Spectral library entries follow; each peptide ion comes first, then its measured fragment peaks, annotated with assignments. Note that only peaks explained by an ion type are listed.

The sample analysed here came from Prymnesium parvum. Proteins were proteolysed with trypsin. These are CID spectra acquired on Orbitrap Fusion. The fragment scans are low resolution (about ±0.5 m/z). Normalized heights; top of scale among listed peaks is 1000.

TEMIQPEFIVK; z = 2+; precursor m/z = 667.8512
```
> 203.1/50 a2+
> 231.1/251 b2+
> 246.3/29 y2+
> 344.1/16 b3-H2O+
> 359.3/46 y3+
> 362.1/440 b3+
> 363.1/45 b3+ iso1
> 447.2/126 a4+
> 457.2/40 b4-H2O+
> 475.3/339 b4+
> 476.3/49 b4+ iso1
> 506.3/30 y4+
> 552.8/149 y9++
> 575.3/22 a5+
> 585.4/111 b5-H2O+
> 603.3/400 b5+
> 604.3/79 b5+ iso1
> 659.3/308 precursor-H2O++
> 732.5/1000 y6+
> 733.4/303 y6+ iso1
> 829.4/20 b7+
> 842.5/28 y7-H2O+
> 843.5/72 y7-NH3+
> 844.4/24 y7-NH3+ iso1
> 860.5/612 y7+
> 861.5/240 y7+ iso1
> 973.6/215 y8+
> 976.4/30 b8+
> 977.5/15 b8+ iso1
> 1089.6/42 b9+
> 1090.5/12 b9+ iso1
> 1104.7/288 y9+
> 1105.6/121 y9+ iso1
> 1188.7/65 b10+
> 1189.6/46 b10+ iso1
```
Certainty: confident

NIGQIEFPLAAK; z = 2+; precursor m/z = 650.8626
```
> 200.2/245 a2+ or y2-H2O+
> 218.2/42 y2+
> 228.2/319 b2+
> 285.2/59 b3+
> 289.2/40 y3+
> 395.3/36 b4-H2O+
> 413.2/270 b4+
> 498.4/50 a5+
> 499.3/284 y5+
> 500.4/107 y5+ iso1
> 509.3/150 b5-NH3+
> 526.3/358 b5+
> 527.3/81 b5+ iso1
> 593.8/62 y11++
> 638.3/123 b6-NH3+
> 642.3/302 precursor-H2O++
> 646.4/105 y6+
> 775.5/670 y7+
> 776.4/250 y7+ iso1
> 785.5/85 b7-NH3+
> 802.4/93 b7+
> 803.3/55 b7+ iso1
> 888.6/519 y8+
> 889.5/193 y8+ iso1
> 1012.6/33 b9+
> 1016.6/119 y9+
> 1017.6/45 y9+ iso1
> 1056.5/36 y10-NH3+
> 1073.7/1000 y10+
> 1074.6/516 y10+ iso1
> 1083.5/56 b10+
> 1154.6/89 b11+
```
Certainty: confident